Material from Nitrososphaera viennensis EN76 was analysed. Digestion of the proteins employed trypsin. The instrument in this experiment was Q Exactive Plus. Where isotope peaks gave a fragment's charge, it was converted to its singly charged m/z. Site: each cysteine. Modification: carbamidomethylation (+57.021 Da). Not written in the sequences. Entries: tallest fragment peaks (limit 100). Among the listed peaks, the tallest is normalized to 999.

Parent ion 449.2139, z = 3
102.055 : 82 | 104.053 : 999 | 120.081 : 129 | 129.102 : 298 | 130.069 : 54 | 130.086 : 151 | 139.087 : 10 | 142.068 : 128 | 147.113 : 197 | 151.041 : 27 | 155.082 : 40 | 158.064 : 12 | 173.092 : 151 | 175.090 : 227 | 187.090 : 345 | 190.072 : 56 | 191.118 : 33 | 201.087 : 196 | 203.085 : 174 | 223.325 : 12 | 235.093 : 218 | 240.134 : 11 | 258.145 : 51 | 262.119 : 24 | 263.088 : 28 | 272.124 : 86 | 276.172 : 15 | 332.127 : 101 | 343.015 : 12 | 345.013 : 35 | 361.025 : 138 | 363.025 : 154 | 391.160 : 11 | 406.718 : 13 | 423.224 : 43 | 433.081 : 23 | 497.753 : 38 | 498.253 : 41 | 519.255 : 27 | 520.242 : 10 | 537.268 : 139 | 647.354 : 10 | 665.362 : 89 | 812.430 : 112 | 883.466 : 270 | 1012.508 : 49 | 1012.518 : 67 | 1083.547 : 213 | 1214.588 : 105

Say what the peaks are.
147.113	y1 +K
423.224	y3 +FE
537.268	y4 +N
665.362	y5 +K
812.430	y6 +F
406.718	y6(2+)
883.466	y7 +A
1012.508	y8 +E
1083.547	y9 +A
1214.588	y10 +M
263.088	b2 +MM
129.102	y1-18
130.086	y1-17
258.145	y2-18
130.069	y2-17(2+)
519.255	y4-18
520.242	y4-17
647.354	y5-18
497.753	y8-18(2+)
235.093	a2
173.092	int. AE-28
175.090	int. MA-28
201.087	int. AE
203.085	int. MA
262.119	int. NF
272.124	int. AEA
276.172	int. FK
332.127	int. MAE
391.160	int. NFE
102.055	imm. E
104.053	imm. M
120.081	imm. F
498.253	y8-18(2+) 13C

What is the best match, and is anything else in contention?
MMAEAFKNFEK
Certainty: near certain

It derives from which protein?
Heat shock protein Hsp20 (hsp20-4, A0A060HNB5), residues 30 to 40.

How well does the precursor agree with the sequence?
We calculate m/z 449.2142, so the error is -0.6 ppm.

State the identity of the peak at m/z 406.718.
The signal at m/z 406.718 is annotated y6(2+): the last 6 residues (FKNFEK), charge 2+.

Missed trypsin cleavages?
1, after K7.